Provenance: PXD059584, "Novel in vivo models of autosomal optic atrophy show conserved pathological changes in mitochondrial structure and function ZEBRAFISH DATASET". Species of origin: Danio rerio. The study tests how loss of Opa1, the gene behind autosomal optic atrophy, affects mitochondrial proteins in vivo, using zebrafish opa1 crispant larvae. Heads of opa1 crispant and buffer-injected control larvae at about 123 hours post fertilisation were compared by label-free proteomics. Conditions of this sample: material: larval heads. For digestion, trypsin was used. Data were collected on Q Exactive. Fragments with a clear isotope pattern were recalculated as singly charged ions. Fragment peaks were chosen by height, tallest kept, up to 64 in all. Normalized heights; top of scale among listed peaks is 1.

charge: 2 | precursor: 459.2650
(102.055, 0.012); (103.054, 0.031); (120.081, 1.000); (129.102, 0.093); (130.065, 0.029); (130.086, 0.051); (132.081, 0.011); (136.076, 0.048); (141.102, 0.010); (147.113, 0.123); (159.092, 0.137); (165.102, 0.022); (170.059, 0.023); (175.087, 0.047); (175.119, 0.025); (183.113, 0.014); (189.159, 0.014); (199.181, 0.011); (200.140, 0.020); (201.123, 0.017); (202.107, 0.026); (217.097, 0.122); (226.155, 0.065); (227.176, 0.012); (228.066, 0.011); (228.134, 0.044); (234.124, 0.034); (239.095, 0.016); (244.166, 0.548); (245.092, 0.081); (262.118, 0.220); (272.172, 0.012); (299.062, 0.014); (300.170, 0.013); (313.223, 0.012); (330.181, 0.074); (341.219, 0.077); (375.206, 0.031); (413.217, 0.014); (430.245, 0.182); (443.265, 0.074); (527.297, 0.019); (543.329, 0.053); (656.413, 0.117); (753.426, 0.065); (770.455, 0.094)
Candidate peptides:
1. FNLLWPK - confident, 99%
Modified residues: none
Formula: C47H68N10O9
Bonds covered: 6 of 6
Protein's organism: Danio rerio
Measured neutral mass: 916.515 Da
Order not shown by the fragments: none
Peak identities:
ion	m/z
immonium F	120.081
y_1-H2O	129.102
y_1-NH3	130.086
y_1	147.113
immonium W	159.092
internal LL-CO	199.181
internal NL-CO	200.140
y_2-H2O	226.155
internal LL	227.176
internal NL	228.134
a_2	234.124
y_2	244.166
b_2-NH3	245.092
b_2	262.118
internal LW	300.170
internal NLL	341.219
b_3	375.206
y_3-NH3	413.217
y_3	430.245
internal NLLW	527.297
y_4	543.329
y_5	656.413
y_6-NH3	753.426
y_6	770.455